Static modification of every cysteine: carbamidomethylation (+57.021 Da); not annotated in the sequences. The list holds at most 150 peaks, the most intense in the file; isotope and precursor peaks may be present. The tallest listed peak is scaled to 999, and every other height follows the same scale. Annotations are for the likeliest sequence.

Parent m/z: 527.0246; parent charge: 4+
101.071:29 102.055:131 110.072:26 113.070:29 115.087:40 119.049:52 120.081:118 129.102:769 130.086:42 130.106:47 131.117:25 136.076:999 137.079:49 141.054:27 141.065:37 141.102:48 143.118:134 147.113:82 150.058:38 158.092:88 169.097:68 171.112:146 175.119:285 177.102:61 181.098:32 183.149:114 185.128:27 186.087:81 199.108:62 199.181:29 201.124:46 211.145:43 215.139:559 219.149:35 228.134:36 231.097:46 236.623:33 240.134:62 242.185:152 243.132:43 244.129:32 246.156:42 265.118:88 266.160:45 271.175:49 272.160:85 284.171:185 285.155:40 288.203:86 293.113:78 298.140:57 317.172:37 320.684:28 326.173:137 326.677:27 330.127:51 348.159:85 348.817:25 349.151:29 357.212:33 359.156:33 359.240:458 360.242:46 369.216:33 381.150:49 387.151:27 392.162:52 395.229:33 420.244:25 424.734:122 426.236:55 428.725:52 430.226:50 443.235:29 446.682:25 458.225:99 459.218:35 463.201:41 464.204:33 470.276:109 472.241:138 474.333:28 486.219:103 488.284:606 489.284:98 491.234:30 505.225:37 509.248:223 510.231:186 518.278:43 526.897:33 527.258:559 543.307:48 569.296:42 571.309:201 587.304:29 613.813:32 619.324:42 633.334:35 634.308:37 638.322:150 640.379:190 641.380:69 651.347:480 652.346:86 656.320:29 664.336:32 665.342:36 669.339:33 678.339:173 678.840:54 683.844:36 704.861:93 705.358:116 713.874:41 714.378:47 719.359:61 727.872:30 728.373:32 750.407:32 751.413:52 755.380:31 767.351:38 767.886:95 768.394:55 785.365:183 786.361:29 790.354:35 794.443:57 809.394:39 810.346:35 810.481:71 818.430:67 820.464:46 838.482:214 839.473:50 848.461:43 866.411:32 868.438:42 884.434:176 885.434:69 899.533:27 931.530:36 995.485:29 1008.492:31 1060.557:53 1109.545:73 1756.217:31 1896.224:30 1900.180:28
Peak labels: 175.119: y1 +R, 288.203: y2 +L, 359.240: y3 +A, 488.284: y4 +E, 651.347: y5 +Y, 326.173: y5^2+, 750.407: y6 +V, 1008.492: y8 +EE, 1109.545: y9 +T, 619.324: y10^2+ +K, 683.844: y11^2+ +E, 719.359: y12^2+ +A, 767.886: y13^2+ +P, 242.185: b2 +IK, 357.212: b3 +D, 472.241: b4 +D, 236.623: b4^2+, 571.309: b5 +V, 868.438: b8 +PAE, 613.813: b11^2+ +KTE, 678.339: b12^2+ +E, 727.872: b13^2+ +V, 809.394: b14^2+ +Y, 158.092: y1-NH3, 271.175: y2-NH3, 470.276: y4-H2O, 633.334: y5-H2O, 634.308: y5-NH3, 317.172: y5-H2O^2+, 866.411: y15-NH3^2+, 669.339: b12-H2O^2+, 141.102: internal PA-CO, 169.097: internal PA, 185.128: internal AL, 231.097: internal TE, 244.129: internal KD, 265.118: internal YE-CO, 293.113: internal YE, 298.140: internal PAE, 330.127: internal DDV, 359.156: internal KDD, 426.236: internal PAEK, 430.226: internal AEKT, 458.225: internal KDDV, 656.320: internal PAEKTE, 102.055: imm. E, 136.076: imm. Y, 137.079: imm. Y isotope, 326.677: y5^2+ isotope, 360.242: y3 isotope, 489.284: y4 isotope, 652.346: y5 isotope, 678.840: b12^2+ isotope, 728.373: b13^2+ isotope, 768.394: y13^2+ isotope
Proposed peptides:
1. IKDDVPAEKTEEVYEALR	0.99
Intensity explained: 45%
Bonds covered: 16 of 17
Order not fixed by the main ion series: I1-K2

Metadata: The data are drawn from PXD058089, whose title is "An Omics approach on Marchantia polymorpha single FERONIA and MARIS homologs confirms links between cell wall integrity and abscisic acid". Sample species: Marchantia polymorpha. Sample details: run type: fraction series; material: thallus with rhizoids; pooled conditions: Tak-1, Tak-2, Mpfer-1, Mpmri-1; extract: strong cation exchange fractionation; fraction: SCX fraction 7. Protein cleavage by trypsin. Data were collected with HCD fragmentation on Q Exactive Plus.